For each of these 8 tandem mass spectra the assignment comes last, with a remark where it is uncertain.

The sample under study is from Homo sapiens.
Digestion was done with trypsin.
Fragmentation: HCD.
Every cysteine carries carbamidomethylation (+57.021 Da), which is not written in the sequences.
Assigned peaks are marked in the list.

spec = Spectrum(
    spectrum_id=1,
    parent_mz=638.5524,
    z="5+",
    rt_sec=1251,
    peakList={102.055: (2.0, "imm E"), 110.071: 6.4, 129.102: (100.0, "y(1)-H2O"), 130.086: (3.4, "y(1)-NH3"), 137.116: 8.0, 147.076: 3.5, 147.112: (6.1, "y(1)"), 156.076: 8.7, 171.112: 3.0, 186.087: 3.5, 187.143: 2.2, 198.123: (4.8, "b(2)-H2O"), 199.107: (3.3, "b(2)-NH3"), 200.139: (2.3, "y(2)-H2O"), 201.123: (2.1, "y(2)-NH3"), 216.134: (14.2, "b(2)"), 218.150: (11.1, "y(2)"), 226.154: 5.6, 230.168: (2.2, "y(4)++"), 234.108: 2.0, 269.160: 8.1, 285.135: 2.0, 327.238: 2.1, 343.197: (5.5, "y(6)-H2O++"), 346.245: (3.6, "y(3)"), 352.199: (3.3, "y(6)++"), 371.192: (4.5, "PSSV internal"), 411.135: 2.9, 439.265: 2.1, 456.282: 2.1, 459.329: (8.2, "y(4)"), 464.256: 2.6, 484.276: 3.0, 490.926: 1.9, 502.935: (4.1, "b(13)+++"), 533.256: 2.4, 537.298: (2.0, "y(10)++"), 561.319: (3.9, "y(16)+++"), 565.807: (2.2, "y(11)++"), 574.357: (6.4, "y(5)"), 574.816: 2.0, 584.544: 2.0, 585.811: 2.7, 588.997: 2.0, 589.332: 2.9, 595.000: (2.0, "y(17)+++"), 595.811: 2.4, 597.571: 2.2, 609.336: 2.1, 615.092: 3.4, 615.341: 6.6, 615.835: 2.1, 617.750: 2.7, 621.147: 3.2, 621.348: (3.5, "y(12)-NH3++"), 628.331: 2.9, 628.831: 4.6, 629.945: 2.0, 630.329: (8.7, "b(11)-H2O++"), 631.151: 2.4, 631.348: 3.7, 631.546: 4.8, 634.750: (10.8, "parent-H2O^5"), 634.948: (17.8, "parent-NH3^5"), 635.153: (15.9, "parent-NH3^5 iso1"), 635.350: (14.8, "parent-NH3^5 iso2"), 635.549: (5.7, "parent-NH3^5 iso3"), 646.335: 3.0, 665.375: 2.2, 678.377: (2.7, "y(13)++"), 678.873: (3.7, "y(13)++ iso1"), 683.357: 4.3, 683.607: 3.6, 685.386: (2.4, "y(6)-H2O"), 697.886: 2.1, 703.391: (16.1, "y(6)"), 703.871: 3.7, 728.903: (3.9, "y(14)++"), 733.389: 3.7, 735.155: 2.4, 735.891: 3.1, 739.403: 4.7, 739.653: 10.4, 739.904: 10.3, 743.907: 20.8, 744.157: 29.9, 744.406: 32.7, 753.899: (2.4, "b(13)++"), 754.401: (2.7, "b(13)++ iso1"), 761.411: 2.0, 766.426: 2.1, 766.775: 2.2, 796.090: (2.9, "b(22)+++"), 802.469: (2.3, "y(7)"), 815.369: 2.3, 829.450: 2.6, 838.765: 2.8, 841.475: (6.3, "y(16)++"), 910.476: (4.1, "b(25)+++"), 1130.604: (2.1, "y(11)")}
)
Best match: SKGQESFKKQEKTPKTPKGPSSVEDIKAK selected as M+1
Confidence in the match: 90%
Chemical formula: C139H235N39O46; Intensity explained: 54%; Protein: Nucleophosmin (NPM1, P06748)

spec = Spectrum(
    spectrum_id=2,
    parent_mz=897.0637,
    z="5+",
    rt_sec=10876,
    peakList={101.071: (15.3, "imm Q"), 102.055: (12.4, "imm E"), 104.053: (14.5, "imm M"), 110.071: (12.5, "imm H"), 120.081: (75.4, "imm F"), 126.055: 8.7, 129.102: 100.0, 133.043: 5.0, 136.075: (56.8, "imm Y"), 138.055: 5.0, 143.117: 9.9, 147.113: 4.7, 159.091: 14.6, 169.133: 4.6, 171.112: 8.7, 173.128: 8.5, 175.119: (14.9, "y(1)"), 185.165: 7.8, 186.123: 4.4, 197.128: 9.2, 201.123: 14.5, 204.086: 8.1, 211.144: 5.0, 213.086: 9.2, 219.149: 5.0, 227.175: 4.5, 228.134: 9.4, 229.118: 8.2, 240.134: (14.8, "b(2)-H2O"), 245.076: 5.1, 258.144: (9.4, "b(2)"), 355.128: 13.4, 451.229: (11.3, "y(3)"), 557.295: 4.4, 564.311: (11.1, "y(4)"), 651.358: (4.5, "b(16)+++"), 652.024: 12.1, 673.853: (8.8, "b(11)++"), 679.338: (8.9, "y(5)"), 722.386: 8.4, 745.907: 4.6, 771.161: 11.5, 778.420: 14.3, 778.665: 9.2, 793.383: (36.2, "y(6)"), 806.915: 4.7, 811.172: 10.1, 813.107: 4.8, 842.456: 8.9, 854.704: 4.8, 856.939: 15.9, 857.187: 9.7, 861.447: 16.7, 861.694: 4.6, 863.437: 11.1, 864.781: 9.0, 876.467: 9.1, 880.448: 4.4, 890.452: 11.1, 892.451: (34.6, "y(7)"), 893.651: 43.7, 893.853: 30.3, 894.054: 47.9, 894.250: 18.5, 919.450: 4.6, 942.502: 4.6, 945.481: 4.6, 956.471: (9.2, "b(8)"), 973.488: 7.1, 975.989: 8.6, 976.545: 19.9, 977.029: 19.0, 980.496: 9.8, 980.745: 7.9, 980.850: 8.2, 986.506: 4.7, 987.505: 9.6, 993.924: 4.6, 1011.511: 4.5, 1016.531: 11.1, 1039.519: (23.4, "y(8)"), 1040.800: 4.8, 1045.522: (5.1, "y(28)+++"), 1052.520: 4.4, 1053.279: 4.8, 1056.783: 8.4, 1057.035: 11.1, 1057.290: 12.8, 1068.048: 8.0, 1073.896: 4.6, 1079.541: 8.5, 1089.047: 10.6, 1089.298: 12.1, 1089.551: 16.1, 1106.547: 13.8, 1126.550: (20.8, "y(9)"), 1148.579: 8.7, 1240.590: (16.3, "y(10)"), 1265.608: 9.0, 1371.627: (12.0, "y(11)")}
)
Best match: KESYSVYVYKVLKQVHPDTGISSKAMGIMNSFVNDIFER selected as M+1
Confidence in the match: 85%
Chemical formula: C202H315N51O60S2; Intensity explained: 33%

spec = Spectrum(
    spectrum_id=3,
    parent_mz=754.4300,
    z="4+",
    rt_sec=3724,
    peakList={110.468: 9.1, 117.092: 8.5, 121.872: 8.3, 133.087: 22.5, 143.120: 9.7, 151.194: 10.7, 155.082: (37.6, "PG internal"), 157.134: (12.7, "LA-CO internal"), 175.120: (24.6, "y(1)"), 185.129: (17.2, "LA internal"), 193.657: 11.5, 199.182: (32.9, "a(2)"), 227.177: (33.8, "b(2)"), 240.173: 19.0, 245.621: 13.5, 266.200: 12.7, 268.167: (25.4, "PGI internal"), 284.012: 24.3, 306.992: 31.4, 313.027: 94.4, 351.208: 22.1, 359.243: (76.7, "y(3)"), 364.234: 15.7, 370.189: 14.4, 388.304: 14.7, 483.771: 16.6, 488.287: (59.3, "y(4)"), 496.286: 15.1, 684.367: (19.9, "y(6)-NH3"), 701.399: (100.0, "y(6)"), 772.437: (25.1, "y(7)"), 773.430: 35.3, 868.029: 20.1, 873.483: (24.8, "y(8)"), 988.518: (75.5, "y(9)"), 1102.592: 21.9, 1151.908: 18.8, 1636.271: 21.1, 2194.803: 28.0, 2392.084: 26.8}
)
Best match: LLLLDLSHN(+0.98)SLLALEPGILDTANVEALR
Confidence in the match: 65%
Runners-up: LLLLDLSHNSLLALEPGILDTANVEALR selected as M+1 (confidence 25%)
Deamidation and a 13C precursor both add about 1 Da.
Protein: Vasorin (VASN, Q6EMK4)

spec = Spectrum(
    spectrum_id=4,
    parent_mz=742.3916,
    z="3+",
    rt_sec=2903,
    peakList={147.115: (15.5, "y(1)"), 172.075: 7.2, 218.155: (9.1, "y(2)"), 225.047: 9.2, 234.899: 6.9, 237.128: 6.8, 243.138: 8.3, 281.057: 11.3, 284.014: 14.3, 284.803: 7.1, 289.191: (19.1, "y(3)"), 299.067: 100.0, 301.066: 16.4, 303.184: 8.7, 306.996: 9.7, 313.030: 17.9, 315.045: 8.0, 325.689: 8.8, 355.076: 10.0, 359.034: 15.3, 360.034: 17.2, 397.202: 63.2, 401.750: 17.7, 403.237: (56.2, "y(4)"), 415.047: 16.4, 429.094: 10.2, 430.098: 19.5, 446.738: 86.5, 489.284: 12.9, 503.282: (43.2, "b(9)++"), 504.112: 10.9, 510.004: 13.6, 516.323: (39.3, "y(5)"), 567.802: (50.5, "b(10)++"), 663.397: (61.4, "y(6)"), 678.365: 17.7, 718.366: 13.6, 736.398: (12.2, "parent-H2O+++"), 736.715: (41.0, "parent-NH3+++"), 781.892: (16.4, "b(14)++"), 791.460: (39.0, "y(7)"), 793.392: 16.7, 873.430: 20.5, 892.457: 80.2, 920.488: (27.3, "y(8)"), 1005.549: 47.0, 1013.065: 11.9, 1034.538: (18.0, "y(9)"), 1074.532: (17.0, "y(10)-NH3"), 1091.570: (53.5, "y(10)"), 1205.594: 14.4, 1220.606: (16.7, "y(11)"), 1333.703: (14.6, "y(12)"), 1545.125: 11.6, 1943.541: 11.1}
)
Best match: LGEHN(+0.98)IKVLEGNEQFINAAK
Confidence in the match: 70%
Runners-up: LGEHNIKVLEGNEQFINAAK selected as M+1 (confidence 20%)
Deamidation and a 13C precursor both add about 1 Da.
Protein: Trypsin-3 (PRSS3, P35030)

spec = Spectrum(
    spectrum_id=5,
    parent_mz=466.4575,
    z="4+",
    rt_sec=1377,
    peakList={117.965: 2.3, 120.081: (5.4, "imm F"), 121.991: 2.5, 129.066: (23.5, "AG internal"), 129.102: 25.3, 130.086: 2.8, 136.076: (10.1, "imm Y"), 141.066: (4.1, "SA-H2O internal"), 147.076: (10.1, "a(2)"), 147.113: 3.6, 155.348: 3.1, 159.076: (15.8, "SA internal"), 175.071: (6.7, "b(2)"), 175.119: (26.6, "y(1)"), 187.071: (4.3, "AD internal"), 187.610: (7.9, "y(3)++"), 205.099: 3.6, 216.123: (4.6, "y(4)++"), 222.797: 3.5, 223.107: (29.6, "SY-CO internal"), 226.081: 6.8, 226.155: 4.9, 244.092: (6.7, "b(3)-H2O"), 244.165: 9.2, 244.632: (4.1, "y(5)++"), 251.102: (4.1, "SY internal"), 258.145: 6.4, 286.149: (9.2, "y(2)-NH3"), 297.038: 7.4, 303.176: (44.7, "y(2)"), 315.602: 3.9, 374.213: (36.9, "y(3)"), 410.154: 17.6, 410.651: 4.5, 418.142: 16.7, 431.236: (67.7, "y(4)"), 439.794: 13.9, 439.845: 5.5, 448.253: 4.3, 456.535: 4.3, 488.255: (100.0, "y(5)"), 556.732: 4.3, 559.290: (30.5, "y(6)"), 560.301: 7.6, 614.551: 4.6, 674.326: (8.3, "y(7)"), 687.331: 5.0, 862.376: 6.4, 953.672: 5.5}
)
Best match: SSSYFKDSESADAGGAQR
Confidence in the match: 90%
Chemical formula: C76H115N23O32; Intensity explained: 71%; Protein: Sorting nexin-9 (SNX9, Q9Y5X1)

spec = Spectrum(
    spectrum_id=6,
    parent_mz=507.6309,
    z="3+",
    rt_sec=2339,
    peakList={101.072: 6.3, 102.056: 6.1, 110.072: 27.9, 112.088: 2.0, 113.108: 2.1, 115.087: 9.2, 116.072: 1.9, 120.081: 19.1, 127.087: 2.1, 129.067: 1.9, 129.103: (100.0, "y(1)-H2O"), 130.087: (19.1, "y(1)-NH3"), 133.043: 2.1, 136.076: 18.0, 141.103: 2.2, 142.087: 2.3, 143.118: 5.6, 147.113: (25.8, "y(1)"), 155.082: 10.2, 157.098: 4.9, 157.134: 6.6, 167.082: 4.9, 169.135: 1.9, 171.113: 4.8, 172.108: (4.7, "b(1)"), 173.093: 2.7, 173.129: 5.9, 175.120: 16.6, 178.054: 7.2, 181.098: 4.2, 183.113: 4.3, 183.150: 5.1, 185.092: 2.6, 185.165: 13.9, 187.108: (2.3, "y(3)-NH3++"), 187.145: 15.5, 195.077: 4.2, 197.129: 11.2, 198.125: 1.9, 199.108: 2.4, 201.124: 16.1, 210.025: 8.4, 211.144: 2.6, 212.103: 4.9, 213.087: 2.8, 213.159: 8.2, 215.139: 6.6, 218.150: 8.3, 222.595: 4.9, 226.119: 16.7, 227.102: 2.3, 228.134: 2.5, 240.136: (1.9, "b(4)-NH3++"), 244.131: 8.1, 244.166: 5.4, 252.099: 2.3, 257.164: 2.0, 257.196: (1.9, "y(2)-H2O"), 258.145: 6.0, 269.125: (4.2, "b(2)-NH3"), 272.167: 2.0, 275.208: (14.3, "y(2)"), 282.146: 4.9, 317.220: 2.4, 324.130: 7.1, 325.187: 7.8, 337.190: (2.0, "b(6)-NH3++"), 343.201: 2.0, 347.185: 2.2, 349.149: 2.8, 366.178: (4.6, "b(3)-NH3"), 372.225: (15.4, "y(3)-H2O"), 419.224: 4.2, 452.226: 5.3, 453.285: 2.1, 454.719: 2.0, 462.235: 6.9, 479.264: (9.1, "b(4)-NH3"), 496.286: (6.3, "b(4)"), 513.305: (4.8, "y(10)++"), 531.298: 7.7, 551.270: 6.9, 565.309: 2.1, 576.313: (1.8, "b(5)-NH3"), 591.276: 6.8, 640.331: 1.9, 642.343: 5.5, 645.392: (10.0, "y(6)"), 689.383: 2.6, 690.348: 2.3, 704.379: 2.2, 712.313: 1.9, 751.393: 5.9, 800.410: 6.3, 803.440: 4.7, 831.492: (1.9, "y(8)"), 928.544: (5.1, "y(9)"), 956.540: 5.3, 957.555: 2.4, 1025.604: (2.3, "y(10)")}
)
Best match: (+43.01)-KNPLPPSVGVVDKK
Confidence in the match: 99%
Chemical formula: C68H117N19O20; Intensity explained: 34%; Protein: SERPINE1 mRNA-binding protein 1 (SERBP1, Q8NC51)

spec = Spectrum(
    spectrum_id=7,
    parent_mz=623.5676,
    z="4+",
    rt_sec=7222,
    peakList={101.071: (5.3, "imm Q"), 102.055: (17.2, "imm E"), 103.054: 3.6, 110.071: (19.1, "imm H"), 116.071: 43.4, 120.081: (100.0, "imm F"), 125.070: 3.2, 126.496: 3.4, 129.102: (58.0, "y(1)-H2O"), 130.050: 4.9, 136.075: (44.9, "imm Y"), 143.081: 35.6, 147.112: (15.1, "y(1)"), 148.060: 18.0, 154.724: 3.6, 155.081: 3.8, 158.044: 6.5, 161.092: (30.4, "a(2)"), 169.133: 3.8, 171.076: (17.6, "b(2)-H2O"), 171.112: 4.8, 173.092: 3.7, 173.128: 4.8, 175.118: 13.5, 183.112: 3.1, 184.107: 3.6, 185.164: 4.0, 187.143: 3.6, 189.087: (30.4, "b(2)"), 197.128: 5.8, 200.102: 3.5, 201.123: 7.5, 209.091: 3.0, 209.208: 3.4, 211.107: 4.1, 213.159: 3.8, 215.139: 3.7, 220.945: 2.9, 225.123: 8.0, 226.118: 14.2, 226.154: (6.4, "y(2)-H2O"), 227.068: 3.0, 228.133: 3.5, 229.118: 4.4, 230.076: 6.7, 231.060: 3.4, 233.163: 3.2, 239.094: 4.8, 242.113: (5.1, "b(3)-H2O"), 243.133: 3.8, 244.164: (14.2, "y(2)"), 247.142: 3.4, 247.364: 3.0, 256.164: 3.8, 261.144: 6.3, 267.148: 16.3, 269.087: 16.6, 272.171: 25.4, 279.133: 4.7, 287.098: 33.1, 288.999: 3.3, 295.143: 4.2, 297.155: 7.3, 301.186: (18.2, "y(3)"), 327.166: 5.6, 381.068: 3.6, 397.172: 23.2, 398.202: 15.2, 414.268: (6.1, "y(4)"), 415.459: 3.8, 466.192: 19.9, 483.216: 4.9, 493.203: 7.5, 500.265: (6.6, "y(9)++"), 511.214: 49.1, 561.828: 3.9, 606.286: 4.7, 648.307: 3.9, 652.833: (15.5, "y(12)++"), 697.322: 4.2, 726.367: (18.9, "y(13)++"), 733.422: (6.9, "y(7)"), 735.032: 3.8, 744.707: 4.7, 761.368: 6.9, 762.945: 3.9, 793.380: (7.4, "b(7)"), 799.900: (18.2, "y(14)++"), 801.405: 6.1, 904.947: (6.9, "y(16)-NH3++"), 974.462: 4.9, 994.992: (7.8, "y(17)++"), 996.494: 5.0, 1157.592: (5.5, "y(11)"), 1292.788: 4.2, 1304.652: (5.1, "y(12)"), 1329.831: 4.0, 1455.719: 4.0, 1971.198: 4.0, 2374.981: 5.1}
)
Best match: STANKYQVFFFGTHETAFLGPK selected as M+1
Confidence in the match: 90%
Chemical formula: C118H168N28O32; Intensity explained: 45%; Protein: Hepatoma-derived growth factor (HDGF, P51858)

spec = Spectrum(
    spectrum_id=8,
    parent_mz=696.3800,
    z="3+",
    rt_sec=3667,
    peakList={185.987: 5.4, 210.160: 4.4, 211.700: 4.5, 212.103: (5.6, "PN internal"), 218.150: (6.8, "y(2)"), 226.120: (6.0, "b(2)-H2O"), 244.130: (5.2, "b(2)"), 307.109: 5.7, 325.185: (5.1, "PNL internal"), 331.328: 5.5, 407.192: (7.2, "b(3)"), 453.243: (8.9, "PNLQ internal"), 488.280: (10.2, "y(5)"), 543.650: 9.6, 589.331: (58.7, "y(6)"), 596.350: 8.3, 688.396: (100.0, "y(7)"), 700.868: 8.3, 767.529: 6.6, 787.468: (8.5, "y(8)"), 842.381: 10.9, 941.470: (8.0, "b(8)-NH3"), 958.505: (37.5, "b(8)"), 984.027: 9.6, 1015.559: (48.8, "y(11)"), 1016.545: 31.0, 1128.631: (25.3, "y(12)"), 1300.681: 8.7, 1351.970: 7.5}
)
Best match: DKYPNLQVIGGNVVTAAQAK selected as M+1
Confidence in the match: 80%
Runners-up: DKYPNLQVIGGN(+0.98)VVTAAQAK (confidence 5%)
Protein: Inosine-5'-monophosphate dehydrogenase 2 (IMPDH2, P12268)